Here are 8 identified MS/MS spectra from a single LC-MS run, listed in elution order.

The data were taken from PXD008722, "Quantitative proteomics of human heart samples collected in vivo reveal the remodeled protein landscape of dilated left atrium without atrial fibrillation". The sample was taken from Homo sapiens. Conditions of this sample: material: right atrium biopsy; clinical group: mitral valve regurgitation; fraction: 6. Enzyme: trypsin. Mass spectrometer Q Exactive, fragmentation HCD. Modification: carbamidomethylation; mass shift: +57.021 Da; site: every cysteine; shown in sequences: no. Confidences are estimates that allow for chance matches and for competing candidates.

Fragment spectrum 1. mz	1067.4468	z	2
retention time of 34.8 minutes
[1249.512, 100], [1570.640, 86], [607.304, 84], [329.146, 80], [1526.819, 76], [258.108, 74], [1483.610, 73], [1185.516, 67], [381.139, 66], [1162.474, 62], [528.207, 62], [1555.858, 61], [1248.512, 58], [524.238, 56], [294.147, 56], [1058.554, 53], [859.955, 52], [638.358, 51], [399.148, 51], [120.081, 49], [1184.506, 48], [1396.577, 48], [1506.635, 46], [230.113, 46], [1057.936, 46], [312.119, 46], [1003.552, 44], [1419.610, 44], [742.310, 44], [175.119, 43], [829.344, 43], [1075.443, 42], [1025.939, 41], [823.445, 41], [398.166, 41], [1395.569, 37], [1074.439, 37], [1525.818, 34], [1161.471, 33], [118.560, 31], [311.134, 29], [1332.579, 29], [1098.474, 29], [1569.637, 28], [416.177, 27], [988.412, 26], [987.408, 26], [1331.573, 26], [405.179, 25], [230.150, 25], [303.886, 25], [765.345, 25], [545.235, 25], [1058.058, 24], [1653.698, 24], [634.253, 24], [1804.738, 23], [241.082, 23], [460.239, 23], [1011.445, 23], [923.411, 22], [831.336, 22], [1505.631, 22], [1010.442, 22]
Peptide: QEASFSSFSSSSASSMTEM[Oxidation]K as its M+2 isotope - 99%
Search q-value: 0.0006
Organism: Homo sapiens
Observed mass: 2132.879 Da (M+2 peak)
Annotation: 120.081: immonium F, 230.113: a2+, 230.150: y2-CH4SO+, 241.082: b2-NH3+, 258.108: b2+, 294.147: y2+, 311.134: b3-H2O+, 312.119: b3-NH3+, 329.146: b3+, 398.166: b4-H2O+, 399.148: b4-NH3+, 405.179: y3-H2O+, 416.177: b4+, 460.239: y4-CH4SO+, 524.238: y4+, 545.235: b5-H2O+, 742.310: y6+, 765.345: y7-CH4SO+, 829.344: y7+, 923.411: y9-CH4SO+, 987.408: y9+, 988.412: y9+ iso1, 1010.442: y10-CH4SO+, 1011.445: y10-CH4SO+ iso1, 1057.936: precursor-NH3++, 1074.439: y10+, 1075.443: y10+ iso1, 1161.471: y11+, 1162.474: y11+ iso1, 1184.506: y12-CH4SO+, 1185.516: y12-CH4SO+ iso1, 1248.512: y12+, 1249.512: y12+ iso1, 1331.573: y13-CH4SO+, 1332.579: y13-CH4SO+ iso1, 1395.569: y13+, 1396.577: y13+ iso1, 1505.631: y15-CH4SO+, 1506.635: y15-CH4SO+ iso1, 1569.637: y15+, 1570.640: y15+ iso1

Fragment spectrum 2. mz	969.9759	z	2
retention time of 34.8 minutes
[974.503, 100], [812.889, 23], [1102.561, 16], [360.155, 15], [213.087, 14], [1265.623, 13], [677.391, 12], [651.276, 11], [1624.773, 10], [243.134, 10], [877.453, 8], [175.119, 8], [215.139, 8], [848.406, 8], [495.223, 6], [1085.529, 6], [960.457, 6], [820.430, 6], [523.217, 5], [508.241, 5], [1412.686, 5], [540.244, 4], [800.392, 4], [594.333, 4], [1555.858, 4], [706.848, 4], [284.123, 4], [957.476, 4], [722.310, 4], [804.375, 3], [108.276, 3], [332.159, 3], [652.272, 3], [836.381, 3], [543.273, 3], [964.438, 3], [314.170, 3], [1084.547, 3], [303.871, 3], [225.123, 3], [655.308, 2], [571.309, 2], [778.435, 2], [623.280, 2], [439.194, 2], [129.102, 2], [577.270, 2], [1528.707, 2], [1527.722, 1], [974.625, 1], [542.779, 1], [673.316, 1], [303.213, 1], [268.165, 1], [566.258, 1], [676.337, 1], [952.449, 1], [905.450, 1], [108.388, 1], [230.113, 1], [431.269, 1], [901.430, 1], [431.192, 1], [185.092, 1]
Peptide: ELAPDFYQPGPEYQKR as its M+1 isotope - 99%
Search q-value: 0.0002
Organism: Homo sapiens
Observed mass: 1937.937 Da (M+1 peak)
Annotation: 175.119: y1+, 185.092: PD-CO internal, 213.087: PD internal, 215.139: a2+, 225.123: b2-H2O+, 243.134: b2+, 284.123: APD internal, 303.213: y2+, 314.170: b3+, 360.155: PDF internal, 431.192: APDF internal, 431.269: y3+, 439.194: FYQ internal, 508.241: b5-H2O+, 523.217: PDFY internal, 542.779: y9-H2O++, 543.273: y9-NH3++, 594.333: y4+, 651.276: PDFYQ internal, 655.308: b6-H2O+, 673.316: b6+, 706.848: y11++, 804.375: y13-NH3++, 812.889: y13++, 820.430: y6+, 836.381: b7+, 848.406: y14++, 877.453: y7+, 957.476: y8-NH3+, 960.457: precursor-H2O++, 964.438: b8+, 974.503: y8+, 1084.547: y9-H2O+, 1085.529: y9-NH3+, 1102.561: y9+, 1265.623: y10+, 1412.686: y11+, 1527.722: y12+, 1624.773: y13+

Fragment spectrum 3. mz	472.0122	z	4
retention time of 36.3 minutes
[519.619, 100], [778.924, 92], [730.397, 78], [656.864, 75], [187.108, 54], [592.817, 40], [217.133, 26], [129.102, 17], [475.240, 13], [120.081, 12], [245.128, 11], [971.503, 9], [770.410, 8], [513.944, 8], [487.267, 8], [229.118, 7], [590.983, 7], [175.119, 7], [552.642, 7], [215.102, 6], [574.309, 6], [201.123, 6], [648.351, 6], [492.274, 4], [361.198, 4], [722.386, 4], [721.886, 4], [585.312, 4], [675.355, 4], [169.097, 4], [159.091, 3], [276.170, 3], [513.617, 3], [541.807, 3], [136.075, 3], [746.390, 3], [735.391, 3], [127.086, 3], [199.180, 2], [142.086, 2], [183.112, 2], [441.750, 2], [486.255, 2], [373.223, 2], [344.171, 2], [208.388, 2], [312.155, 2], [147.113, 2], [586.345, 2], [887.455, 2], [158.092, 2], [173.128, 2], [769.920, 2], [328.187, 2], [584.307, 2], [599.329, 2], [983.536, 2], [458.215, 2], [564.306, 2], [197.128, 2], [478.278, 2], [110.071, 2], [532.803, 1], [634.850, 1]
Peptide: IDVPFKGRPQATVNWR as its M+1 isotope - 99%
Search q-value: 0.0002
Organism: Homo sapiens
Observed mass: 1884.020 Da (M+1 peak)
Annotation: 120.081: immonium F, 158.092: y1-NH3+, 159.091: immonium W, 175.119: y1+, 187.108: DV-CO internal, 197.128: VP internal, 201.123: a2+, 215.102: DV internal, 217.133: PF-CO internal, 229.118: b2+, 245.128: PF internal, 276.170: FK internal, 312.155: DVP internal, 328.187: b3+, 344.171: y2-NH3+, 361.198: y2+, 373.223: PFK internal, 458.215: y3-NH3+, 475.240: y3+, 486.255: y8++, 487.267: y12+++, 519.619: y13+++, 552.642: y14+++, 564.306: y9++, 574.309: y4+, 584.307: y10-NH3++, 586.345: PFKGR internal, 590.983: y15+++, 592.817: y10++, 648.351: y11-NH3++, 656.864: y11++, 675.355: y5+, 721.886: y12-NH3++, 722.386: y12-NH3++ iso1, 730.397: y12++, 746.390: y6+, 769.920: y13-H2O++, 770.410: y13-NH3++, 778.924: y13++, 971.503: y8+

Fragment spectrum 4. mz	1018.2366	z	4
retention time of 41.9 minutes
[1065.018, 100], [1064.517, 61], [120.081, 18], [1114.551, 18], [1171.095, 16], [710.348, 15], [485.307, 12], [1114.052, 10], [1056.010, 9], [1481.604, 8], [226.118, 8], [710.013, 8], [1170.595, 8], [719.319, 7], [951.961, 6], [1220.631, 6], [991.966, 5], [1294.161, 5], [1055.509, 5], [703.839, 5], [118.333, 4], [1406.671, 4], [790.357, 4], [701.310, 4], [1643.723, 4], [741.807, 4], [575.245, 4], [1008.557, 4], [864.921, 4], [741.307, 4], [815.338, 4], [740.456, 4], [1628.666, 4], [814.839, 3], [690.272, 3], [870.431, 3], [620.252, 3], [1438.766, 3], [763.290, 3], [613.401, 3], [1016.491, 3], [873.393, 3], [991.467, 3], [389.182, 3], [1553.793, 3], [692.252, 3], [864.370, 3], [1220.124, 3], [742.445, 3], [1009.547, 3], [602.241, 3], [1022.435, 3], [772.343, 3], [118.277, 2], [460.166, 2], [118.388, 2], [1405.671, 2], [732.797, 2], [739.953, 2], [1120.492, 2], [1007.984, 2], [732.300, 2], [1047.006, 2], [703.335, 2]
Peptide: VSGSSDSVATMNSEEFVLVPQYADDNSTKHEEKPQLK as its M+3 isotope - 90%
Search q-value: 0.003
Organism: Homo sapiens
Observed mass: 4068.917 Da (M+3 peak)
Annotation: 120.081: immonium F, 226.118: b3-H2O+, 389.182: PQY internal, 460.166: NSEE internal, 485.307: y4+, 575.245: PQYAD internal, 602.241: b7-H2O+, 613.401: y5+, 620.252: b7+, 690.272: PQYADD internal, 701.310: b8-H2O+, 710.013: y18+++, 710.348: y18+++ iso1, 719.319: b8+, 742.445: y6+, 772.343: b9-H2O+, 790.357: b9+, 870.431: y15++, 873.393: b10-H2O+, 951.961: y16++, 1022.435: b11+, 1055.509: y18-H2O++, 1056.010: y18-NH3++, 1064.517: y18++, 1065.018: y18++ iso1, 1114.052: y19++, 1114.551: y19++ iso1, 1170.595: y20++, 1171.095: y20++ iso1, 1220.124: y21++, 1220.631: y21++ iso1, 1438.766: y12+, 1481.604: b15+, 1553.793: y13+, 1628.666: b16+

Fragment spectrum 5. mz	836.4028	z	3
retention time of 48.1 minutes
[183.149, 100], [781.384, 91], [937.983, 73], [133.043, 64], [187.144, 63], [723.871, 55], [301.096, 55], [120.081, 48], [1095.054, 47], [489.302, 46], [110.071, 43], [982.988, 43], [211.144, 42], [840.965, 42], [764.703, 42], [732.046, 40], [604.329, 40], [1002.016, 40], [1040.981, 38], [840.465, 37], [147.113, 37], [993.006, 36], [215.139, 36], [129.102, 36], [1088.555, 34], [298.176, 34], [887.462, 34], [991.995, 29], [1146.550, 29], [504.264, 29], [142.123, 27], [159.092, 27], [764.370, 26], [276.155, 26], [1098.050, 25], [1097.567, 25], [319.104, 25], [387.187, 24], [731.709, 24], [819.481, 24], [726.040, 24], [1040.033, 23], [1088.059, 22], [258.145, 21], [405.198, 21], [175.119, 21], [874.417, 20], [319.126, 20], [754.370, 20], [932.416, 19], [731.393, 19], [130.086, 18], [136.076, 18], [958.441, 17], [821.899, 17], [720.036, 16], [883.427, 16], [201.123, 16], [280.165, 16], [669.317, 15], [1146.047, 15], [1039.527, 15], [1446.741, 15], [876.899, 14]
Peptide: GTCWQTVIDGRCEININ[Deamidated]GATLK - 90%
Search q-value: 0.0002
Organism: Homo sapiens
Observed mass: 2506.187 Da
Annotation: 129.102: y1-H2O+, 130.086: y1-NH3+, 133.043: immonium C(cam), 147.113: y1+, 159.092: immonium W, 301.096: b3-H2O+, 319.104: b3+, 489.302: y5+, 604.329: y6+, 723.871: y13++, 781.384: y14++, 887.462: y16++, 937.983: y17++, 993.006: y18-H2O++, 1002.016: y18++, 1095.054: y19++, 1446.741: y13+

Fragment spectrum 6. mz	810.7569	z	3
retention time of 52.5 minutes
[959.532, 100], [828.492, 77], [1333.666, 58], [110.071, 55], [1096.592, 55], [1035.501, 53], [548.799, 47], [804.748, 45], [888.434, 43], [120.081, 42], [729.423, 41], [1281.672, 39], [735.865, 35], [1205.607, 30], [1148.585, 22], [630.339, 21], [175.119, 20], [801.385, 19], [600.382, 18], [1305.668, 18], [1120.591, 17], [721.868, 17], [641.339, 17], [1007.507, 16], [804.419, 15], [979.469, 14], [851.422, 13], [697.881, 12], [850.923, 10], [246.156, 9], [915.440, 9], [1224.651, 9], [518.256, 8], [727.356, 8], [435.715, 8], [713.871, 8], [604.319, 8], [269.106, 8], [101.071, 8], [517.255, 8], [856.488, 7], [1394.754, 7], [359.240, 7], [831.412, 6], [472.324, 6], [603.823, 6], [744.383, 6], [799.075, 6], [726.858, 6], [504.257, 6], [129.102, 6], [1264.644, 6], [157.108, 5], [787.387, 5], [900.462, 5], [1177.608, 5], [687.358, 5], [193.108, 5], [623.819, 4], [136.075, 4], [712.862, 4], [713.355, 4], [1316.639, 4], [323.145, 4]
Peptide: RCTVIGGSGFLGQHMVEQLLAR as its M+1 isotope - 99%
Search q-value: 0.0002
Organism: Homo sapiens
Observed mass: 2429.249 Da (M+1 peak)
Annotation: 101.071: immonium Q, 110.071: immonium H, 120.081: immonium F, 157.108: y1-H2O+, 175.119: y1+, 246.156: y2+, 269.106: HM internal, 323.145: GQH internal, 359.240: y3+, 435.715: b9-H2O++, 472.324: y4+, 517.255: b4+, 518.256: b10++, 548.799: y9++, 600.382: y5+, 603.823: y10-H2O++, 604.319: y10-NH3++, 630.339: b5+, 641.339: y11++, 687.358: b6+, 697.881: y12++, 726.858: b14-H2O++, 727.356: b7-NH3+, 729.423: y6+, 735.865: b14++, 744.383: b7+, 801.385: b15++, 804.419: precursor-H2O+++, 804.748: precursor-NH3+++, 828.492: y7+, 831.412: b8+, 850.923: b16++, 851.422: b16++ iso1, 888.434: b9+, 900.462: y17++, 915.440: b17++, 959.532: y8+, 979.469: b18++, 1007.507: a10+, 1035.501: b10+, 1096.592: y9+, 1120.591: a11+, 1148.585: b11+, 1177.608: a12+, 1205.607: b12+, 1224.651: y10+, 1264.644: y11-NH3+, 1281.672: y11+, 1305.668: a13+, 1316.639: b13-NH3+, 1333.666: b13+, 1394.754: y12+

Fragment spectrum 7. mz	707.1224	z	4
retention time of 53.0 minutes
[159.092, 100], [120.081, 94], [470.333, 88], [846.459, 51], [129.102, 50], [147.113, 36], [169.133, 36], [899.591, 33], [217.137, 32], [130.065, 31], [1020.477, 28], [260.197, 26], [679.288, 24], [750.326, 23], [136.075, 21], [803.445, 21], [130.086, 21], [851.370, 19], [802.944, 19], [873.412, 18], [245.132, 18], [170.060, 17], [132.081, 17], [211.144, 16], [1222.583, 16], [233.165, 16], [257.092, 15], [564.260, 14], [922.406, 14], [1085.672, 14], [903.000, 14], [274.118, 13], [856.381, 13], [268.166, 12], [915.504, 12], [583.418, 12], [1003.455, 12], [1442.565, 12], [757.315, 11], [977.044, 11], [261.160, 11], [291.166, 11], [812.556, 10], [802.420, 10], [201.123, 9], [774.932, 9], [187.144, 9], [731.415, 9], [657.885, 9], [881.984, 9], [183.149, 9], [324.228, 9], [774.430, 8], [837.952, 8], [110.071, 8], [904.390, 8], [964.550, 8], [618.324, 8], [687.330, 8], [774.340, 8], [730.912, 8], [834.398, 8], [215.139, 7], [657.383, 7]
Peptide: WSEGGKEVFISGSFNNWSTKIPLIK as its M+1 isotope - 99%
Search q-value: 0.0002
Organism: Homo sapiens
Observed mass: 2824.460 Da (M+1 peak)
Annotation: 120.081: immonium F, 129.102: y1-H2O+, 130.086: y1-NH3+, 147.113: y1+, 159.092: immonium W, 183.149: IP-CO internal, 187.144: y3++, 201.123: IS internal, 211.144: IP internal, 233.165: FI-CO internal, 260.197: y2+, 261.160: FI internal, 274.118: b2+, 324.228: IPL internal, 470.333: y4+, 583.418: y5+, 657.383: y11++, 657.885: y11++ iso1, 730.912: y12++, 731.415: y12++ iso1, 757.315: b7-NH3+, 774.340: b7+, 774.430: y13++, 774.932: y13++ iso1, 802.944: y14++, 803.445: y14++ iso1, 812.556: y7+, 837.952: y15-NH3++, 846.459: y15++, 856.381: b8-NH3+, 873.412: b8+, 899.591: y8+, 903.000: y16++, 1003.455: b9-NH3+, 1020.477: b9+, 1085.672: y9+

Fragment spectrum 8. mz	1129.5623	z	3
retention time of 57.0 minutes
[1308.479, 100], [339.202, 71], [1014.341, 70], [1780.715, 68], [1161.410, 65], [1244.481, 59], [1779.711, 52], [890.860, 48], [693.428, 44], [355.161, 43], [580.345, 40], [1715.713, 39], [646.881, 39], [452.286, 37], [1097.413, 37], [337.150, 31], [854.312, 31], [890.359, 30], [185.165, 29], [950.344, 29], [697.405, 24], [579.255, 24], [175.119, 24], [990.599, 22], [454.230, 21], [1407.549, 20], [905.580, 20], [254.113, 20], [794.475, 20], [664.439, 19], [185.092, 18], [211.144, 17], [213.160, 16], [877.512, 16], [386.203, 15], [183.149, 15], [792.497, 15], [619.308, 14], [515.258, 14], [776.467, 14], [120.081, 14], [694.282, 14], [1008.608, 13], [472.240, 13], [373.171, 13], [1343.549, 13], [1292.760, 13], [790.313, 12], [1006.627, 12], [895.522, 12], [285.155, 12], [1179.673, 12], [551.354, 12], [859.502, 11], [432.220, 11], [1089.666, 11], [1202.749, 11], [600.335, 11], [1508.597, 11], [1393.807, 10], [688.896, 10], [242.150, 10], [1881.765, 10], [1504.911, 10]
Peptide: LVPLQIQLTTLGNLTPSSTVFFCCDM[Oxidation]QER as its M+2 isotope - 99%
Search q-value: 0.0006
Organism: Homo sapiens
Observed mass: 3385.665 Da (M+2 peak)
Annotation: 120.081: immonium F, 175.119: y1+, 185.165: a2+, 213.160: b2+, 285.155: LGN internal, 339.202: PLQ internal, 373.171: TPSS internal, 386.203: TLGN internal, 432.220: y3+, 452.286: PLQI internal, 472.240: PSSTV internal, 515.258: y4-CH4SO+, 551.354: b5+, 579.255: y4+, 580.345: PLQIQ internal, 619.308: PSSTVF internal, 664.439: b6+, 693.428: PLQIQL internal, 694.282: y5+, 790.313: y6-CH4SO+, 792.497: b7+, 854.312: y6+, 890.359: y14++, 890.860: y14++ iso1, 905.580: b8+, 950.344: y7-CH4SO+, 1006.627: b9+, 1014.341: y7+, 1089.666: b10-H2O+, 1097.413: y8-CH4SO+, 1161.410: y8+, 1202.749: b11-H2O+, 1244.481: y9-CH4SO+, 1308.479: y9+, 1343.549: y10-CH4SO+, 1407.549: y10+, 1504.911: b14+, 1508.597: y11+, 1715.713: y14-CH4SO+, 1779.711: y14+, 1780.715: y14+ iso1